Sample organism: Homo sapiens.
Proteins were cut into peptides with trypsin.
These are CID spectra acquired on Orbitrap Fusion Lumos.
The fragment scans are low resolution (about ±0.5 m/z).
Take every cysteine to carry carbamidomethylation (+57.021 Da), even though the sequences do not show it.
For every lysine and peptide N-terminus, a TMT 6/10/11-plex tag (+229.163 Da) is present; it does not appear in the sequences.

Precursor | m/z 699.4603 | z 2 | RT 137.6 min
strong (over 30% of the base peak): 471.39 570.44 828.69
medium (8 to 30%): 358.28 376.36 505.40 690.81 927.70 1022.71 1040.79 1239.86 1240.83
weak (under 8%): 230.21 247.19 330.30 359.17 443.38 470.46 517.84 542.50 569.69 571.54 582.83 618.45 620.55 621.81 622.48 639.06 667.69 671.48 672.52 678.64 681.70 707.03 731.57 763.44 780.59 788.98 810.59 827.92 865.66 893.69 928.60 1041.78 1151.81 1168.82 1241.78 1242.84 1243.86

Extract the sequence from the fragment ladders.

The neutral mass is 1396.906 Da for the 2+ precursor at m/z 699.4603.

y series, reading in from the C-terminus, initial value water plus a proton (19.018):
y1 376.36: +357.34 = K(+229.16)
y2 505.40: +129.04 = E
y3 618.45: +113.05 = L/I
y4 731.57: +113.12 = L/I
y5 828.69: +97.12 = P
y6 927.70: +99.01 = V
y7 1040.79: +113.09 = L/I
Taking the last y ion from MH+ leaves 357.12 = Q with the terminal +229.16

b ladder from the N-terminus, baseline proton = 1.007:
b1 358.28: +357.27 = Q with the terminal +229.16
b2 471.39: +113.11 = L/I
b3 570.44: +99.05 = V
b4 667.69: +97.25 = P
b5 780.59: +112.90 = L/I
b6 893.69: +113.10 = L/I
b7 1022.71: +129.02 = E
From the last b ion to the whole peptide (MH+, less water): 357.19 = K(+229.16)

The matched peptide is QIVPLLEK, calculated mass 1396.906 Da. The masses do not tell L from I, so that choice is not read from the ladders.

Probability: 99%
Fragment assignments: 828.69 y5, 570.44 b3, 471.39 b2, 927.70 y6, 1040.79 y7, 358.28 b1, 376.36 y1, 1022.71 b7, 505.40 y2, 690.81 prec-18^2+, 618.45 y3, 542.50 a3, 893.69 b6, 443.38 a2, 330.30 a1, 667.69 b4, 780.59 b5, 731.57 y4, 810.59 y5-18, 1041.78 y7 13C, 359.17 b1 13C, 928.60 y6 13C, 571.54 b3 13C